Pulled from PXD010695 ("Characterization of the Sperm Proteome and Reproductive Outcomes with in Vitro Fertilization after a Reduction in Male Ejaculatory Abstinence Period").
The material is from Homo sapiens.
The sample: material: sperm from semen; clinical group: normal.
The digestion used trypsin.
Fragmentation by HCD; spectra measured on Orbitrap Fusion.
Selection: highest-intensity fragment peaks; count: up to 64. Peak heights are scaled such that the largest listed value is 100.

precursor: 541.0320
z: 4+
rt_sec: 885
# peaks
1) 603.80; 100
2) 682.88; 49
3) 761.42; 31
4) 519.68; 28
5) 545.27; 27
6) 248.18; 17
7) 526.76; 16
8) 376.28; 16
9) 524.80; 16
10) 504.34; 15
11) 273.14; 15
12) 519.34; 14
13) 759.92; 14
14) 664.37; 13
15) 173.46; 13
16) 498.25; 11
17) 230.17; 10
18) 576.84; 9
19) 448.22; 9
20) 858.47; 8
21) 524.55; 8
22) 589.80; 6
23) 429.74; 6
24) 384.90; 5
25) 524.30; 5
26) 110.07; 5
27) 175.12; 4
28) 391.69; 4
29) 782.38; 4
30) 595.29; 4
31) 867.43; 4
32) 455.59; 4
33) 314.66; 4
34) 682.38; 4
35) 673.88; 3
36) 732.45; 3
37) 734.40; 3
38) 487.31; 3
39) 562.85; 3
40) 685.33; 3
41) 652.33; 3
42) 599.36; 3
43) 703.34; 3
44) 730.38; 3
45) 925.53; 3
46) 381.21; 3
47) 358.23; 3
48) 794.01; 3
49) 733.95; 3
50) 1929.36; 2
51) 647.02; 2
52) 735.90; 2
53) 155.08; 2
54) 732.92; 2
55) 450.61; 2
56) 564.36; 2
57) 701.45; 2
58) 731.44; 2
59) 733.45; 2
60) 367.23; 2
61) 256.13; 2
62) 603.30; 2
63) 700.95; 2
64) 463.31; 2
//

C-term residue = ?
Lysine, i.e. K.

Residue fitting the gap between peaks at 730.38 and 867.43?
Gap of 137.05 observed, consistent with residue mass 137.06 for histidine (H).

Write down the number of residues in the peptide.
17 residues long.

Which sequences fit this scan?
(tmt)-AGPMGSHQGPGPPPC(cam)QK(tmt) (very strong)

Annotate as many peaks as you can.
m/z 376.28: y1
m/z 504.34: y2
m/z 664.37: y3
m/z 761.42: y4
m/z 381.21: y4++
m/z 858.47: y5
m/z 429.74: y5++
m/z 358.23: b2
m/z 730.38: b6
m/z 867.43: b7
m/z 498.25: b8++
m/z 526.76: b9++
m/z 603.80: b11++
m/z 652.33: b12++
m/z 487.31: y2-NH3
m/z 595.29: b11-NH3++
m/z 155.08: internal GP
m/z 110.07: immonium H
m/z 230.17: cleaved tag

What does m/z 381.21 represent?
The peak at m/z 381.21 is the ion y4++, which here means the last 4 residues (PCQK), charge 2+.

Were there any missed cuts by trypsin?
None.